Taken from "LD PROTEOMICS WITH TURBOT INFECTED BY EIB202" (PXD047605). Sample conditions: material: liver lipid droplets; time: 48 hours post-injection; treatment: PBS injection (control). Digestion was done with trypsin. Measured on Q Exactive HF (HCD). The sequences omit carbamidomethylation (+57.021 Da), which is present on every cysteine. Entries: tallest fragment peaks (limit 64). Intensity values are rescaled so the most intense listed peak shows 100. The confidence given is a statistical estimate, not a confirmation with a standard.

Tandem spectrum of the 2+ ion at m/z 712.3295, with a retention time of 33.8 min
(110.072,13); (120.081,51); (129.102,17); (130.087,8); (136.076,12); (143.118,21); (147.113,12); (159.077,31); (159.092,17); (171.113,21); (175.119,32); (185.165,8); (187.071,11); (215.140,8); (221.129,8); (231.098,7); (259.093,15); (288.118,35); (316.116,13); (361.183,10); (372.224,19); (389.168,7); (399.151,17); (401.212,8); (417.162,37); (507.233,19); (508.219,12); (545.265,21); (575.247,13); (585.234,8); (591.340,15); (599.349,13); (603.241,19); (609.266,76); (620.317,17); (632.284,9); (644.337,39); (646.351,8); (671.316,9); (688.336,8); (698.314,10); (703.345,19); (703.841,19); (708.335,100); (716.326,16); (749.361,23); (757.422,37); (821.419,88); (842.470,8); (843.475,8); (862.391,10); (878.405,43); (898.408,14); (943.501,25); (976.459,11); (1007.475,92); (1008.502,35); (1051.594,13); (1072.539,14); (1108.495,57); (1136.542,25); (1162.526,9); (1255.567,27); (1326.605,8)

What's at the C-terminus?
Arginine (R)

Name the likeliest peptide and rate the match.
TGEEWLVTM(ox)ADR
Probability: 0.99

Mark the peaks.
| m/z | ion |
|---|---|
| 175.119 | y1 |
| 361.183 | y3 |
| 508.219 | y4 |
| 609.266 | y5 |
| 708.335 | y6 |
| 821.419 | y7 |
| 1136.542 | y9 |
| 159.077 | b2 |
| 288.118 | b3 |
| 417.162 | b4 |
| 603.241 | b5 |
| 716.326 | b6 |
| 545.265 | y5-CH4SO |
| 644.337 | y6-CH4SO |
| 757.422 | y7-CH4SO |
| 943.501 | y8-CH4SO |
| 1072.539 | y9-CH4SO |
| 399.151 | b4-H2O |
| 585.234 | b5-H2O |
| 698.314 | b6-H2O |
| 389.168 | a4 |
| 575.247 | a5 |
| 316.116 | internal GEE |
| 159.092 | imm(W) |

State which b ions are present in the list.
b2, b3, b4, b5 and b6.

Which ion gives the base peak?
It is y6 at m/z 708.335: the last 6 residues (VTMADR), charge 1+.

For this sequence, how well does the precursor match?
From the calculated m/z, 712.3297, an error of -0.3 ppm follows.